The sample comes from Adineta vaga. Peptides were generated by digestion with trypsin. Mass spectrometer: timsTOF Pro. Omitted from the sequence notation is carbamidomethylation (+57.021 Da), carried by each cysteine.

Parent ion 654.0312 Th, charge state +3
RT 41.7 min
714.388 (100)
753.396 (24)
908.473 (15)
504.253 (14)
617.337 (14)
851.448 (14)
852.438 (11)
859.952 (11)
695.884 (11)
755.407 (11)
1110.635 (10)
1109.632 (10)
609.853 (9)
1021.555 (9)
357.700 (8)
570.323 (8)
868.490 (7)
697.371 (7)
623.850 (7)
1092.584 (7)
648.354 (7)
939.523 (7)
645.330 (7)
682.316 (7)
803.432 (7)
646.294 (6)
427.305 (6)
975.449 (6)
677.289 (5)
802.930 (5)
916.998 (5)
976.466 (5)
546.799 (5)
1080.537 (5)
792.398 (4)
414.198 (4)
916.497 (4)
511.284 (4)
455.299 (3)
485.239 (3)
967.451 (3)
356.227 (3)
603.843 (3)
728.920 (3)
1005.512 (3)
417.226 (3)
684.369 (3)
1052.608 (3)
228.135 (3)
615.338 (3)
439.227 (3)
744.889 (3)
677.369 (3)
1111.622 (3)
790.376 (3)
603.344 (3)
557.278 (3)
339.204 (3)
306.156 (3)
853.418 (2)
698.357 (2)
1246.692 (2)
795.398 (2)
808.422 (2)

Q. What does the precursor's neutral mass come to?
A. 1959.072 Da [(m/z − 1.00728) × 3].

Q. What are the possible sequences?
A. KLNVN[+0.9840]GGAIALGHPLGGSGAR, probability 0.99

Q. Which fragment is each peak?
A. internal LN = 228.135, b3-NH3 = 339.204, b3 = 356.227, y8++ = 357.700, y9-H2O++ = 417.226, a4 = 427.305, b4 = 455.299, y6 = 504.253, y11++ = 511.284, y12++ = 546.799, b5 = 570.323, y13++ = 603.344, y13++ M+1 = 603.843, b13-NH3++ = 615.338, y7 = 617.337, b13++ = 623.850, p-NH3+++ = 648.354, b7 = 684.369, y16++ = 695.884, y8-NH3 = 697.371, y8 = 714.388, b15++ = 728.920, y17-NH3++ = 744.889, y17++ = 753.396, b8 = 755.407, y18++ = 802.930, y18++ M+1 = 803.432, y9 = 851.448, y19++ = 859.952, b9 = 868.490, y10 = 908.473, y20++ = 916.497, y20++ M+1 = 916.998, b10 = 939.523, y11 = 1021.555, b11 = 1052.608, y12 = 1092.584, b12 = 1109.632, b12 M+1 = 1110.635, b13 = 1246.692

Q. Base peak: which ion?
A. Assignment for m/z 714.388: y8, i.e. the last 8 residues (PLGGSGAR), charge 1+.

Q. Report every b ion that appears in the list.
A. b3, b4, b5, b7, b8, b9, b10, b11, b12, b13 and b15.

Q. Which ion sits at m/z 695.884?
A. m/z 695.884: y16++, the last 16 residues (GGAIALGHPLGGSGAR), charge 2+.